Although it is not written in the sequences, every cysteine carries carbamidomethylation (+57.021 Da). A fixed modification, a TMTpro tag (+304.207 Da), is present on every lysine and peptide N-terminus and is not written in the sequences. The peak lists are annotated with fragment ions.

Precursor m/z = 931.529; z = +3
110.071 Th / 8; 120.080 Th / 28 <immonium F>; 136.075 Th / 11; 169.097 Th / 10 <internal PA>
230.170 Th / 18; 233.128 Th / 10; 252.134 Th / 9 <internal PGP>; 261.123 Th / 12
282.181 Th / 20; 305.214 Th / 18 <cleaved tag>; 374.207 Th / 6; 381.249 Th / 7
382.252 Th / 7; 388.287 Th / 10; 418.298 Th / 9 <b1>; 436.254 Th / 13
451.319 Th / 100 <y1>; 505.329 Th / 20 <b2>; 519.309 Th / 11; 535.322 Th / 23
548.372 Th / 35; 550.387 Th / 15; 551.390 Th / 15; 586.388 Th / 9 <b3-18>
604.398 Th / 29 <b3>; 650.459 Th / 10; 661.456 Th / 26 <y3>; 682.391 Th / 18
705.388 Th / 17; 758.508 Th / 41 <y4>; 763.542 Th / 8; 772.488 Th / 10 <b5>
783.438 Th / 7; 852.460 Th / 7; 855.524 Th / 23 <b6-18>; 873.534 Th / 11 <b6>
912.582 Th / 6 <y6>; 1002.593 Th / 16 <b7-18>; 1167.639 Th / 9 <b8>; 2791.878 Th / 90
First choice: LSVPATFM[+15.9949]LVSLDEGPGPPIK (98%)
Monoisotopic mass: 2791.5691 Da
Bond coverage: 10 of 20
Source protein: Ubiquitin carboxyl-terminal hydrolase 9X (Usp9x, P70398)
Location: 2199-2219

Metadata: Sample origin: Mus musculus. Experimental condition: material: chondrocytes; extract: total protein (unenriched); fraction: 03. The protein sample was treated with trypsin for digestion. Measurements were performed with Orbitrap Fusion Lumos as the instrument.